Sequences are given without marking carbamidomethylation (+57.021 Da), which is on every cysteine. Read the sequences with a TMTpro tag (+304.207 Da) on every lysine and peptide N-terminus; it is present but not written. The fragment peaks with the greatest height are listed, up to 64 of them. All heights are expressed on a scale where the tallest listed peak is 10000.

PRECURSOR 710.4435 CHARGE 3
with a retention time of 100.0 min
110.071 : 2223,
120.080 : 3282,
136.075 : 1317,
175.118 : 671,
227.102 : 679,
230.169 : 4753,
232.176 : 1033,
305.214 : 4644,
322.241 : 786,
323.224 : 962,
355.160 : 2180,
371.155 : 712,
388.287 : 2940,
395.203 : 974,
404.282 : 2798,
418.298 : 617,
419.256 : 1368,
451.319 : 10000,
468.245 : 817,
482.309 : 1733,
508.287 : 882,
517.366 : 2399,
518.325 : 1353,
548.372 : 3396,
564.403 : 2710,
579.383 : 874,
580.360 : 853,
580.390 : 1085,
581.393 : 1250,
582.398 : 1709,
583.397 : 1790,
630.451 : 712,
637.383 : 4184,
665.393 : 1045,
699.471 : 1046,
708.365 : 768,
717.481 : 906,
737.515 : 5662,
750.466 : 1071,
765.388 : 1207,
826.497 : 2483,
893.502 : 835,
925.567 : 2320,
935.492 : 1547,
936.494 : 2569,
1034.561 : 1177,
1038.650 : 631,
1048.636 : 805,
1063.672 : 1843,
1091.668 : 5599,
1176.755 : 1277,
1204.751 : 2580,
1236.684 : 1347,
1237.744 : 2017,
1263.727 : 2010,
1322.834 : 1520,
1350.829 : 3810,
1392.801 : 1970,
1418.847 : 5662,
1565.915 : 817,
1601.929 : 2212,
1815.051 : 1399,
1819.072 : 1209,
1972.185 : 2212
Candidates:
  KPEQIVDFLK (confidence 99%)
Chemical formula: C81[13C]21H168N16[15N]6O25 | Calculated mass: 2128.3078 Da | Protein match: Serine/threonine-protein phosphatase 6 regulatory subunit 3 (Ppp6r3, Q922D4) | Observed mass: 2128.309 Da | Stretches of unproven order: P2-E3
Assignments: imm F (120.080) | intact tag (305.214) | internal PEQ (355.160) | y1 (451.319) | internal PEQI (468.245) | b3 2+ (482.309) | y2 (564.403) | b1 (737.515) | y4 (826.497) | y5 (925.567) | y6 (1038.650) | a4 (1063.672) | b4 (1091.668) | a5 (1176.755) | b5 (1204.751) | y9 (1392.801) | b7 (1418.847) | b8 (1565.915)

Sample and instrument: Material from Mus musculus was analysed. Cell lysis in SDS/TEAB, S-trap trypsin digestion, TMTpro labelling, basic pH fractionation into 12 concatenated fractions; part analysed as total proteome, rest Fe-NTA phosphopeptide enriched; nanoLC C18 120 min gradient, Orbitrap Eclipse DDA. Conditions of this sample: material: chondrocytes; extract: total protein (unenriched); fraction: 02. Proteolytic enzyme: trypsin.